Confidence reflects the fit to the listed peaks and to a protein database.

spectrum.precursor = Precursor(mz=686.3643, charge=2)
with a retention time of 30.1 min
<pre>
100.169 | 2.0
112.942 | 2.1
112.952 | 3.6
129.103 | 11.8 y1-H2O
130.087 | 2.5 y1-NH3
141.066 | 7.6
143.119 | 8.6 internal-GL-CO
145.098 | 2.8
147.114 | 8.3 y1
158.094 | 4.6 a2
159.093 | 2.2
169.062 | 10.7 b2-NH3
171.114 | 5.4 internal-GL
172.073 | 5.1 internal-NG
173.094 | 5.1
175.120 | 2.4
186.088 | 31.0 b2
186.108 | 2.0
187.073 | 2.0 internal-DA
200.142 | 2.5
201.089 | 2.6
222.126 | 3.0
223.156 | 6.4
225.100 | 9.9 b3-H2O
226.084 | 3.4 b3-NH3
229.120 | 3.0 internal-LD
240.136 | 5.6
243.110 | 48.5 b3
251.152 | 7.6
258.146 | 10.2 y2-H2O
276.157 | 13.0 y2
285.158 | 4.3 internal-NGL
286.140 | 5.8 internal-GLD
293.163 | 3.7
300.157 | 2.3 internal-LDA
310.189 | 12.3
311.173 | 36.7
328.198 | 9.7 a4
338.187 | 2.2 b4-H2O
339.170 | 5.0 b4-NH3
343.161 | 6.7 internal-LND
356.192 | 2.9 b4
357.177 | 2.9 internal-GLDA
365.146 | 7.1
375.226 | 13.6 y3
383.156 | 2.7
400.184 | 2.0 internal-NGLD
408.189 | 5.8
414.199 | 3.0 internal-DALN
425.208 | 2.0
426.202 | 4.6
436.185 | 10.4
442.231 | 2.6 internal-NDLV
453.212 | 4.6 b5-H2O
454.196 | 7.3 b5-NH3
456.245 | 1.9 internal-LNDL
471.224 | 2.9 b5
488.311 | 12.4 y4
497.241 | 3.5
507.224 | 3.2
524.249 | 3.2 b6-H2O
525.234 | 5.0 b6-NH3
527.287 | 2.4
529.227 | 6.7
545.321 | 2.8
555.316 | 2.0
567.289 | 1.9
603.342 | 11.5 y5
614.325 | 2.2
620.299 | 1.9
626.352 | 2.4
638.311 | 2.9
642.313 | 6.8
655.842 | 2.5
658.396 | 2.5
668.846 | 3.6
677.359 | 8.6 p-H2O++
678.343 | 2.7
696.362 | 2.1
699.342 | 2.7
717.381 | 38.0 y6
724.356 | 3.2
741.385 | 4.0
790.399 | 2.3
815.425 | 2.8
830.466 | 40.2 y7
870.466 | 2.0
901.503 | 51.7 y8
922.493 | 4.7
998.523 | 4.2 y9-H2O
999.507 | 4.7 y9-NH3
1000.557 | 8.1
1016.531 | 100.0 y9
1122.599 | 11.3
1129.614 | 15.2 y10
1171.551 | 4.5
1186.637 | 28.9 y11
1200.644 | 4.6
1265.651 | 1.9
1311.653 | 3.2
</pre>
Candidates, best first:
  ANGLDALNDLVEK (confident)
Elemental formula: C58H98N16O22
Calculated monoisotopic mass: 1370.7042 Da
Backbone bonds with an ion: 11 of 12
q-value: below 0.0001
Source protein: CO dehydrogenase/acetyl-CoA synthase delta subunit, TIM barrel (DEACI_1303, A0A8S0VXF1)
Protein's organism: Acididesulfobacillus acetoxydans
Measured neutral mass: 1370.714 Da

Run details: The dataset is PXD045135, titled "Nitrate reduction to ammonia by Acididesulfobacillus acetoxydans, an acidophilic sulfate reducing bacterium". Sampled organism(s): Acididesulfobacillus acetoxydans. The sample: strain: DSM 29876; material: cells; medium: anoxic basal medium with glycerol and yeast extract; time: mid-exponential phase; treatment: nitrate as electron acceptor (20 mM nitrate). Digested with trypsin. Acquisition: HCD on Orbitrap Exploris 480.